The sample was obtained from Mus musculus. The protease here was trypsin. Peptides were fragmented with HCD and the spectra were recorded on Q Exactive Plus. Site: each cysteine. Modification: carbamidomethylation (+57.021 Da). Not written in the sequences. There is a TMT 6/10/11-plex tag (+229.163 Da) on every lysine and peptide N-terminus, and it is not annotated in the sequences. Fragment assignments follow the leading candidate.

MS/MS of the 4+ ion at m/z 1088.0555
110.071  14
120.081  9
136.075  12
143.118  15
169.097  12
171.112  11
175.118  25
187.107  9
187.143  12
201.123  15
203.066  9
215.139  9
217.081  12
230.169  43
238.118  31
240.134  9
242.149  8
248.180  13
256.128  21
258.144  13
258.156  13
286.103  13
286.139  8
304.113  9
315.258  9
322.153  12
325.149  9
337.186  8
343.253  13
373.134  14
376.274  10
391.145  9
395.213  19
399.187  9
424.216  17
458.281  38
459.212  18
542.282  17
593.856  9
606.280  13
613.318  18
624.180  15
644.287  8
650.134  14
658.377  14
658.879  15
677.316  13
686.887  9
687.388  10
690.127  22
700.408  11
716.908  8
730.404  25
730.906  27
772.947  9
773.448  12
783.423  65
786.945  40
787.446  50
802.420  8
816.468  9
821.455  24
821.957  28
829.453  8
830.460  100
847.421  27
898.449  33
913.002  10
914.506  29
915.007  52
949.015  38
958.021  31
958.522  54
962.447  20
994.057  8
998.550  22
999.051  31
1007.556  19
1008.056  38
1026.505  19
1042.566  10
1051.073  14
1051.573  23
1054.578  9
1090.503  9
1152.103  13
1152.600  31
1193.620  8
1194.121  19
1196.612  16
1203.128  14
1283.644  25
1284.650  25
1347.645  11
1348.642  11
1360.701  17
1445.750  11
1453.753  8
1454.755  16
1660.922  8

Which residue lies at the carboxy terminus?
Residue: arginine (R).

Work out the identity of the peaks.
175.12 = y1 | 322.15 = y2 | 459.21 = y3 | 606.28 = y4 | 677.32 = y5 | 847.42 = y7 | 424.22 = y7++ | 962.45 = y8 | 1090.50 = y9 | 1347.65 = y12 | 343.25 = b1 | 458.28 = b2 | 700.41 = b4 | 829.45 = b5 | 593.86 = b6++ | 658.38 = b7++ | 686.89 = b8++ | 730.40 = b9++ | 786.95 = b10++ | 830.46 = b11++ | 914.51 = b13++ | 958.02 = b14++ | 1007.56 = b15++ | 1051.07 = b16++ | 1152.10 = b18++ | 258.16 = y2-CH4SO | 395.21 = y3-CH4SO | 542.28 = y4-CH4SO | 613.32 = y5-CH4SO | 783.42 = y7-CH4SO | 898.45 = y8-CH4SO | 1026.51 = y9-CH4SO | 1196.61 = y11-CH4SO | 1283.64 = y12-CH4SO | 1453.75 = y14-CH4SO | 821.46 = b11-H2O++ | 949.02 = b14-H2O++ | 998.55 = b15-H2O++ | 999.05 = b15-NH3++ | 1042.57 = b16-NH3++ | 1193.62 = b19-H2O++ | 1194.12 = b19-NH3++ | 315.26 = a1 | 143.12 = internal-LG-CO | 169.10 = internal-PA | 171.11 = internal-LG | 187.11 = internal-SV | 187.14 = internal-TL-CO | 201.12 = internal-SL | 203.07 = internal-SD | 215.14 = internal-TL | 217.08 = internal-DT | 238.12 = internal-SPA-H2O | 240.13 = internal-GSL-H2O | 242.15 = internal-LQ | 256.13 = internal-SPA | 258.14 = internal-GSL | 286.10 = internal-SDT-H2O | 286.14 = internal-DLG | 304.11 = internal-SDT | 391.15 = internal-SSDT | 110.07 = imm H | 120.08 = imm F | 230.17 = intact tag | 658.88 = b7++ isotope | 687.39 = b8++ isotope | 730.91 = b9++ isotope | 787.45 = b10++ isotope | 821.96 = b11-H2O++ isotope | 915.01 = b13++ isotope | 958.52 = b14++ isotope | 1008.06 = b15++ isotope | 1051.57 = b16++ isotope | 1152.60 = b18++ isotope | 1284.65 = y12-CH4SO isotope | 1348.64 = y12 isotope

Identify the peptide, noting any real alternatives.
1) LDLEEKEGSLSPASVSSDTLSDLGISGLQDGLAFHM(ox)R | high

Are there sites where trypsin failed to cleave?
Cleavage was missed after K6, for a total of 1.